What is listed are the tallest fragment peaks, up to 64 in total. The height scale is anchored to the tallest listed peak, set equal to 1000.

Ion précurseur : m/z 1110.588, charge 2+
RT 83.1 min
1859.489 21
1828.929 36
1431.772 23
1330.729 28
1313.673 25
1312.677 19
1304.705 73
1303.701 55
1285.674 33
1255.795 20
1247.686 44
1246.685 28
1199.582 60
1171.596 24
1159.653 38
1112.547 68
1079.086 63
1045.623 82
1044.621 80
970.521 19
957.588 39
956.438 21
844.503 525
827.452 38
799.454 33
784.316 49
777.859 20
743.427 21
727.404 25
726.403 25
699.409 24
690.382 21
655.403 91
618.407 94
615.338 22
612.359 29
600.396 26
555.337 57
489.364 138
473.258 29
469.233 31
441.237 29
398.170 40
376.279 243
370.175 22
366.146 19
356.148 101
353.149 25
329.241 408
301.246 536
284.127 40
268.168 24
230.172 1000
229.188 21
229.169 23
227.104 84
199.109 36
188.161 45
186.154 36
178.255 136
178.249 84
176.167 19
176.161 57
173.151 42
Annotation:
| m/z | ion |
|---|---|
| 376.279 | y_1 |
| 489.364 | y_2 |
| 618.407 | y_3 |
| 844.503 | y_5 |
| 957.588 | y_6 |
| 1044.621 | y_7 |
| 1159.653 | y_8 |
| 1246.685 | y_9 |
| 329.241 | b_1 |
| 555.337 | b_3 |
| 612.359 | b_4 |
| 726.403 | b_5 |
| 827.452 | b_6 |
| 600.396 | y_3-H2O |
| 1112.547 | b_9-CH4SO |
| 1199.582 | b_10-CH4SO |
| 301.246 | a_1 |
| 799.454 | a_6 |
| 199.109 | internal PE-CO |
| 227.104 | internal PE |
| 284.127 | internal PEG |
| 356.148 | internal PEE |
| 398.170 | internal PEGN |
| 469.233 | internal LPEE |
| 230.172 | whole tag |
| 1045.623 | y_7 M+1 |
Proposed sequence: [+229.1629]-VPEGNTM[+15.9949]SDSLPEEIK[+229.1629] (0.99)
Modified residues: a TMT 6/10/11-plex tag on the N-terminus, oxidation on M7 and a TMT 6/10/11-plex tag on K16 | Chemical formula: C89[13C]8H160N20[15N]2O34S | Calculated mass: 2219.1397 Da | Intensity explained: 74% | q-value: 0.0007 | Taxon: Desulfitobacterium hafniense | Order taken from the database: P2-E3, P12-E13

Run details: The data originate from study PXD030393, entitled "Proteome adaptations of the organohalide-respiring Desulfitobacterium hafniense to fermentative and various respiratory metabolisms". This sample is of Desulfitobacterium hafniense DCB-2 origin. Protein digestion was performed with trypsin. Instrument used: Orbitrap Fusion Lumos. Fragmentation used: HCD.